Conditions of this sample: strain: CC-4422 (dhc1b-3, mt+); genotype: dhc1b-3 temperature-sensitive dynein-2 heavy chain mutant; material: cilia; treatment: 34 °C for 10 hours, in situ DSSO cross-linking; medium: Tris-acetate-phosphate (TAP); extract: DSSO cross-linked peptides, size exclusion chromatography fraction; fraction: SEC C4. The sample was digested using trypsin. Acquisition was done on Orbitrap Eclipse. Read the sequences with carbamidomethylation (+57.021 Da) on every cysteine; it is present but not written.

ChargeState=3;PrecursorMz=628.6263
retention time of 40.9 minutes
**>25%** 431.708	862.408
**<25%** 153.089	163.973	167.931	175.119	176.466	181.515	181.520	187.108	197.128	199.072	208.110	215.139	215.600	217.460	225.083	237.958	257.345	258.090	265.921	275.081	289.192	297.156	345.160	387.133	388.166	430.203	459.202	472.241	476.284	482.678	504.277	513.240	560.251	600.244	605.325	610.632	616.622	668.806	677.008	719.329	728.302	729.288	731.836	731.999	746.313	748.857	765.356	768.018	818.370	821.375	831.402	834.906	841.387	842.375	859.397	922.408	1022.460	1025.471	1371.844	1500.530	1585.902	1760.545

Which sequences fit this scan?
NCIATGELYPCETTVR [confident, 99%]

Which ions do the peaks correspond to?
{"y1": 175.12, "y4": 476.28, "y5": 605.33, "y6": 765.36, "y7": 862.41, "y7++": 431.71, "y8": 1025.47, "y8++": 513.24, "y13++": 748.86, "b2": 275.08, "b3": 388.17, "b4": 459.20, "b5": 560.25, "b7": 746.31, "b8": 859.40, "b9": 1022.46, "b6-NH3": 600.24, "b7-H2O": 728.30, "b7-NH3": 729.29, "b8-H2O": 841.39, "b8-NH3": 842.38, "a8": 831.40, "internal-PC": 258.09, "internal-CIA": 345.16, "internal-PCE": 387.13}

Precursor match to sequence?
Taking 628.6257 as the calculated m/z, the error equals +0.9 ppm.